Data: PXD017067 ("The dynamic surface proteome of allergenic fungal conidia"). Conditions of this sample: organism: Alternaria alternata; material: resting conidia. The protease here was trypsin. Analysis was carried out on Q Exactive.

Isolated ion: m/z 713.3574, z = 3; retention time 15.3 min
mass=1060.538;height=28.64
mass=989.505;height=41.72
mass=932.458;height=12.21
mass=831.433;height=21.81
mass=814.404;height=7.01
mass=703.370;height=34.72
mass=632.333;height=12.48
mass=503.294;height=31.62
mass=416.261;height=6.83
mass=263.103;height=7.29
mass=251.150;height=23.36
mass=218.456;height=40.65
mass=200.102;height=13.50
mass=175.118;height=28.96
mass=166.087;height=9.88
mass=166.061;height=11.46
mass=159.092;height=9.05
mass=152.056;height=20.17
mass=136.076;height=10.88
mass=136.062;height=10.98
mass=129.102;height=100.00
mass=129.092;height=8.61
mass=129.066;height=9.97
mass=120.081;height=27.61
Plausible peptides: {"IHKDEAGAGAQAGTQAESLQR": "90%"}
PTMs: none | Elemental formula: C87H144N30O33 | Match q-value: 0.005 | Protein match: Tropomyosin (AA0117_g6059, A0A177DN76) | Position in protein: 66-86 | Neutral mass: 2137.050 Da
Ion assignments:
| m/z | ion |
|---|---|
| 175.12 | y_1 |
| 416.26 | y_3 |
| 503.29 | y_4 |
| 632.33 | y_5 |
| 703.37 | y_6 |
| 831.43 | y_7 |
| 989.51 | y_9 |
| 1060.54 | y_10 |
| 251.15 | b_2 |
| 814.40 | y_7-NH3 |
| 932.46 | b_10-H2O |
| 129.07 | internal-AG |
| 200.10 | internal-AQ |